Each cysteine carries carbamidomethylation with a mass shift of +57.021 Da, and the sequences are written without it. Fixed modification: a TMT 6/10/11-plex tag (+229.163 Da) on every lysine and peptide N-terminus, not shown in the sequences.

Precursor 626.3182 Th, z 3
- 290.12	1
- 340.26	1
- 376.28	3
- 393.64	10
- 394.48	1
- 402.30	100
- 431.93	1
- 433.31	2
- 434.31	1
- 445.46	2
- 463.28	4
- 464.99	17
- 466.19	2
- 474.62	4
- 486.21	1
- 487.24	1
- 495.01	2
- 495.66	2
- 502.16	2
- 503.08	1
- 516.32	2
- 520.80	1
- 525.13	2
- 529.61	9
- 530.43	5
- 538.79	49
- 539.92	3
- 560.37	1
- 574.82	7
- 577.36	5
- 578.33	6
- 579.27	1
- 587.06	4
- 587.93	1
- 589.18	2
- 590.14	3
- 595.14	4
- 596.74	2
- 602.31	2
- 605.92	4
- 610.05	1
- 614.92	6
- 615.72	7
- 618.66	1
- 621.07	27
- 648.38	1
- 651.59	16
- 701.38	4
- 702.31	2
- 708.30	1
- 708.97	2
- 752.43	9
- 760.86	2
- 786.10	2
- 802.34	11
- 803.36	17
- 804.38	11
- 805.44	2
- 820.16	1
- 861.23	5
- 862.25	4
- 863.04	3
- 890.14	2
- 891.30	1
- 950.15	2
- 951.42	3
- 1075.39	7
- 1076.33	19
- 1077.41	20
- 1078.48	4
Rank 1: AGQDSGGSGEPGANSK [near certain, 99%]
Molecular formula: C70[13C]8H127N21[15N]2O30
Theoretical neutral mass: 1875.9328 Da
Precursor error: -0.0 ppm
Protein's organism: Mus musculus
Order taken from the database: A1-S5, G6-A13
Assignments: {"y6 or b7": 802.34, "y3": 577.36, "y11^2": 595.14, "y2": 463.28, "y1": 376.28}

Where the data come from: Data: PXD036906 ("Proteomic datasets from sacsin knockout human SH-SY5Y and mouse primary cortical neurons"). Sample: Mus musculus. Enzymatic digestion was performed using trypsin. These are CID spectra. Expect fragment mass errors of up to 0.5 m/z.